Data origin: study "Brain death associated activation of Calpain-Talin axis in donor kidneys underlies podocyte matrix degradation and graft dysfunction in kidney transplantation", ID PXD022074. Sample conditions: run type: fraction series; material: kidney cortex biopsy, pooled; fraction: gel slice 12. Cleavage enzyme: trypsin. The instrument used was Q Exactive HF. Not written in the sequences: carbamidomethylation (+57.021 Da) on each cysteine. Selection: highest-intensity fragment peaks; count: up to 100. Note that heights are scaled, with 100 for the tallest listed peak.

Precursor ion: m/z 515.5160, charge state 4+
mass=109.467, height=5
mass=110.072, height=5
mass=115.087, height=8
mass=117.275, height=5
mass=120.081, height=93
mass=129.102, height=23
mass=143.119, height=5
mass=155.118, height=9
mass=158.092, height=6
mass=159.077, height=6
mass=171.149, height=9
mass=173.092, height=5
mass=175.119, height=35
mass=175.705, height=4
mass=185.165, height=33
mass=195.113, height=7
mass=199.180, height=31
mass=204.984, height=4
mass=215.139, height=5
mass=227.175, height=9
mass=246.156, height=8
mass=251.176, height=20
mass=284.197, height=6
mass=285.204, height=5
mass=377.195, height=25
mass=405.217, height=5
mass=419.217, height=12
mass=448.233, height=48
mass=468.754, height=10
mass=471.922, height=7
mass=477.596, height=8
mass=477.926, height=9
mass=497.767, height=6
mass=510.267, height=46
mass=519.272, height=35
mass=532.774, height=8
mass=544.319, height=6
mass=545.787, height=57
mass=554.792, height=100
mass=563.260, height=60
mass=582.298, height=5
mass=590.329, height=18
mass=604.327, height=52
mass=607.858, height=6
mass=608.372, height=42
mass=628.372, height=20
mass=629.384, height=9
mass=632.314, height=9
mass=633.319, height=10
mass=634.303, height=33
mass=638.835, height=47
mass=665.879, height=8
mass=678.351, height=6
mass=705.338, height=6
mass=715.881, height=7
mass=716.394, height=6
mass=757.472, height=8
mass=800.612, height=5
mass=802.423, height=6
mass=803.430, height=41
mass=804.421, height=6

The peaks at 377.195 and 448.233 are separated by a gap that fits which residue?
Delta = 71.038; match: alanine (A) (residue mass 71.037).

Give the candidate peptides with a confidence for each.
VVDTRHEVTAVFAADAMAR 0.99

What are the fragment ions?
110.072	Imm-H
120.081	Imm-F
158.092	y1-NH3
171.149	a2
173.092	int. TA
175.119	y1
246.156	y2
377.195	y3
419.217	b7^2
448.233	y4
468.754	b8^2
510.267	b9-H2O^2
519.272	b9^2
545.787	b10-H2O^2
554.792	b10^2
563.260	y5
604.327	b11^2
634.303	y6
705.338	y7